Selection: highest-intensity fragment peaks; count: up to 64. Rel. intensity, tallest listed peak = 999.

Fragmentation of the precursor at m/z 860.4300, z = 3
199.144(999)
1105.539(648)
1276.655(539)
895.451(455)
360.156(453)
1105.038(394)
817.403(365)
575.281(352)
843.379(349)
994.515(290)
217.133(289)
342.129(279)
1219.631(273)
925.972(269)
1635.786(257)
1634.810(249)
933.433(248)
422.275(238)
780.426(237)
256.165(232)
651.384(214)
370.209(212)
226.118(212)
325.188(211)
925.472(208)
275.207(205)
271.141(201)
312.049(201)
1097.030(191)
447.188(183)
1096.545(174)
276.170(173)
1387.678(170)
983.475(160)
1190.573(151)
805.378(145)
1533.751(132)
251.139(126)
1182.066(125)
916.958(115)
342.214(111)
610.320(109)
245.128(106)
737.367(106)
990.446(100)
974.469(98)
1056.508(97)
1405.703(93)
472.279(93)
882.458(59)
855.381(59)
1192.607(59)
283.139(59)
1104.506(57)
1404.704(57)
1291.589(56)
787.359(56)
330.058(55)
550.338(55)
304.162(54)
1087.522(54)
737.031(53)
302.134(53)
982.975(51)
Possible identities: {"VVGNPFDSKTEQGPQVDETQFKK selected as M+1": "90%"}
Modified residues: none; Theoretical neutral mass: 2577.2711 Da; Protein: Aldehyde dehydrogenase, mitochondrial (ALDH2, P05091); Protein positions: 347-369; Measured neutral mass: 2578.268 Da (M+1 peak)
Matched peaks: y2 = 275.207; y3 = 422.275; y4 = 550.338; y5 = 651.384; y6 = 780.426; y7 = 895.451; y8 = 994.515; y10 = 1219.631; y10 2+ = 610.320; y11 = 1276.655; y12 = 1404.704; y13 = 1533.751; y14 = 1634.810; y16 2+ = 925.472; y17 2+ = 982.975; y18 2+ = 1056.508; y19 2+ = 1105.038; y21 2+ = 1190.573; b2 = 199.144; b3 = 256.165; b4 = 370.209; y9-NH3 = 1105.539; y12-NH3 = 1387.678; y16-NH3 2+ = 916.958; y17-NH3 2+ = 974.469; y21-NH3 2+ = 1182.066; a4 = 342.214; internal PF-CO = 217.133; internal PQ = 226.118; internal PF = 245.128; internal VGN = 271.141; internal FK = 276.170; internal QGP = 283.139; internal PQV = 325.188; internal PFD = 360.156; internal PFDS = 447.188; internal PFDSK = 575.281; y16 2+ isotope = 925.972; y17 2+ isotope = 983.475; y12 isotope = 1405.703

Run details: Biological source: Homo sapiens. The sample: material: lung tissue; clinical group: lung squamous cell carcinoma tumor; method: label-free LC-MS/MS, Q Exactive, basic reversed-phase fractionation; fraction: bRPLC fraction 05. Proteins were cut into peptides with trypsin. Dissociation method: HCD.